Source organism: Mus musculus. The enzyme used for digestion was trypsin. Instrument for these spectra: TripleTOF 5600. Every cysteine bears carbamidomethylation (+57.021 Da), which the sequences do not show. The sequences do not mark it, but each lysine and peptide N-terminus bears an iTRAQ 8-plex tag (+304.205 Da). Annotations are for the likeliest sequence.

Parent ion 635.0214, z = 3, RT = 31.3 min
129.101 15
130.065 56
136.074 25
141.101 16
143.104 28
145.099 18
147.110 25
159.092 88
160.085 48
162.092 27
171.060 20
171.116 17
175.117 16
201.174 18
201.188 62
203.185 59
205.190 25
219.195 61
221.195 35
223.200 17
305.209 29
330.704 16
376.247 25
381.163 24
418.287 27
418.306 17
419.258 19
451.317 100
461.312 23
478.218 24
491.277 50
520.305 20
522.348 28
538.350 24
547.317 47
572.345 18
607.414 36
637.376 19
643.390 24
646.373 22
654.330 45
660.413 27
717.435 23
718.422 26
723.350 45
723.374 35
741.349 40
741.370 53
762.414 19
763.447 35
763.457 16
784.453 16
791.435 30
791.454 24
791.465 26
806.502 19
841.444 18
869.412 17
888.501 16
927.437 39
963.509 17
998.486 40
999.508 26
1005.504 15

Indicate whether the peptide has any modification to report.
No reportable modification.

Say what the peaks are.
y1 +K 451.317, y3 +GV 607.414, y5 +AQ 806.502, b2 +GE 491.277, b3 +Y 654.330, b4 +S 741.370, b5 +W 927.437, b6 +A 998.486, y11-H2O²⁺ 762.414, b4-H2O 723.350, immonium Y 136.074, immonium W 159.092, intact tag 305.209

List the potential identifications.
GEYSWAVAQGVK
Probability: 0.99

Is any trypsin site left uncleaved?
No.